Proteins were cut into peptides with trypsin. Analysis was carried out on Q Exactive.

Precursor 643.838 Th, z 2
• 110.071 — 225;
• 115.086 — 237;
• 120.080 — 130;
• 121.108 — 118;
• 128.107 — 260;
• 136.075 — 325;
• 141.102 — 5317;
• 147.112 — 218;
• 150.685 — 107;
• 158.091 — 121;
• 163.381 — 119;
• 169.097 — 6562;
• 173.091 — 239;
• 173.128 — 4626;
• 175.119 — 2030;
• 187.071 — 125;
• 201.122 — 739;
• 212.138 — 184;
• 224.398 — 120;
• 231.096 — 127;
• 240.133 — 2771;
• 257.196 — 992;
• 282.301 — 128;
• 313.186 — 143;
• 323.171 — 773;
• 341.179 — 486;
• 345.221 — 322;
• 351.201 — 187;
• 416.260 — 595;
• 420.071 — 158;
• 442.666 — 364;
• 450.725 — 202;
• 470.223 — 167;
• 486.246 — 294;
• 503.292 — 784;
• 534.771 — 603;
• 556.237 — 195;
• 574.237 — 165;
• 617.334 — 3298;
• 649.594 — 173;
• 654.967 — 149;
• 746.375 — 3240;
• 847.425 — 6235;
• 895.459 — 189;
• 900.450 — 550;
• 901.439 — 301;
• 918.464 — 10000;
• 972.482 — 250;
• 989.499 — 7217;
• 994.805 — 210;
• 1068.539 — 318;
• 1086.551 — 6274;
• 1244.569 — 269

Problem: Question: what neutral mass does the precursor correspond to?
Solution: 1285.661 Da, calculated as (m/z − 1.00728) × 2.

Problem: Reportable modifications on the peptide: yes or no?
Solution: Nope.

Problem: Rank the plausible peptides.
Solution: {"SLPAATENSAAVR": 0.99}

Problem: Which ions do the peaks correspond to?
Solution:
175.119 → y1
345.221 → y3
416.260 → y4
503.292 → y5
617.334 → y6
746.375 → y7
847.425 → y8
918.464 → y9
989.499 → y10
1086.551 → y11
201.122 → b2
158.091 → y1-NH3
900.450 → y9-H2O
901.439 → y9-NH3
450.725 → y9-H2O++
486.246 → y10-H2O++
1068.539 → y11-H2O
534.771 → y11-H2O++
351.201 → b4-H2O
173.128 → a2
141.102 → internal-PA-CO
169.097 → internal-PA
173.091 → internal-AT
231.096 → internal-TE
240.133 → internal-PAA
341.179 → internal-PAAT
470.223 → internal-PAATE

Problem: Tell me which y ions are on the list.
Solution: y1, y3, y4, y5, y6, y7, y8, y9, y10 and y11.